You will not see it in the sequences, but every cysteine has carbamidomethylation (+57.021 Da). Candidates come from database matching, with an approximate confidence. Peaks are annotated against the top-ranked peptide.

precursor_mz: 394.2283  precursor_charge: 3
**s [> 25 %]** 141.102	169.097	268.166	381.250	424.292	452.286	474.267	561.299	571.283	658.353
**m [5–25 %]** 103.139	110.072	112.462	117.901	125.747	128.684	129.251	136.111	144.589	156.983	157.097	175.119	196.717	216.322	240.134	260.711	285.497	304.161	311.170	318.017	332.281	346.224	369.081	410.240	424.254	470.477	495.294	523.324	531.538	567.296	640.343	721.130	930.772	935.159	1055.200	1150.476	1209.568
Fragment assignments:
a2	141.102
b2	169.097
y1	175.119
internal AAP	240.134
b3	268.166
y2	304.161
b4	381.250
a5	424.292
b5	452.286
y4	474.267
b6	523.324
y5	561.299
y6-H2O	640.343
y6	658.353
Peptide: PAVLAAPSGLER
Reliability: almost certain, 99%
Runners-up: none found
Mods: none
Formula: C52H89N15O16
Error: +1.6 ppm
Explained intensity: 64%
Protein match: Probable E3 ubiquitin-protein ligase IRF2BPL (IRF2BPL, Q9H1B7)
Position in protein: 137-148
Species: Homo sapiens
Order taken from the database: P1-A2, G9-L10

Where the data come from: The origin of the sample is Homo sapiens. Conditions of this sample: strain: U2OS; material: cells; method: Q Exactive HF; fraction: F3. Digest: trypsin. Fragmentation used: HCD.